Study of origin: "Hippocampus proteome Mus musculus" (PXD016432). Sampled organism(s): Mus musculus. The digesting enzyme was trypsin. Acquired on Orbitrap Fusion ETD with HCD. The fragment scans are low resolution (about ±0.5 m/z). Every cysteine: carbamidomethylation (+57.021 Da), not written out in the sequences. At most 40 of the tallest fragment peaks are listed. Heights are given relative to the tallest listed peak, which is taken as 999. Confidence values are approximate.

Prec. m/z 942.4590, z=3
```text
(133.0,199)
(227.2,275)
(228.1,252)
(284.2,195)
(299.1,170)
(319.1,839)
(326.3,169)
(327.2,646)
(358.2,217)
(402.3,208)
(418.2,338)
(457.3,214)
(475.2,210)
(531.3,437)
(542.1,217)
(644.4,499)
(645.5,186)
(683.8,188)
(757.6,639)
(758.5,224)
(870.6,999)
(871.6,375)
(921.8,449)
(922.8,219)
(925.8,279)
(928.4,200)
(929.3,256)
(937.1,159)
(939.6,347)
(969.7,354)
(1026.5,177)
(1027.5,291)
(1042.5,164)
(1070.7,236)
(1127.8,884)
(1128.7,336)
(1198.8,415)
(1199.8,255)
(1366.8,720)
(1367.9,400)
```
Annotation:
* 402.3 = y3 +NLR
* 531.3 = y4 +E
* 644.4 = y5 +L
* 757.6 = y6 +L
* 870.6 = y7 +I
* 969.7 = y8 +V
* 1070.7 = y9 +T
* 1127.8 = y10 +G
* 1198.8 = y11 +A
* 1366.8 = y13 +PA
* 683.8 = y13++
* 319.1 = b2 +[+43.0058]-DC
* 418.2 = b3 +V
* 475.2 = b4 +G
* 929.3 = b8
* 457.3 = b4-H2O
* 645.5 = y5 isotope
* 758.5 = y6 isotope
* 871.6 = y7 isotope
* 1128.7 = y10 isotope
* 1199.8 = y11 isotope
* 1367.9 = y13 isotope
Hits:
  [+43.0058]-DCVGPEVENACANPAAGTVILLENLR (prob. 70%)
Measured neutral mass: 2824.355 Da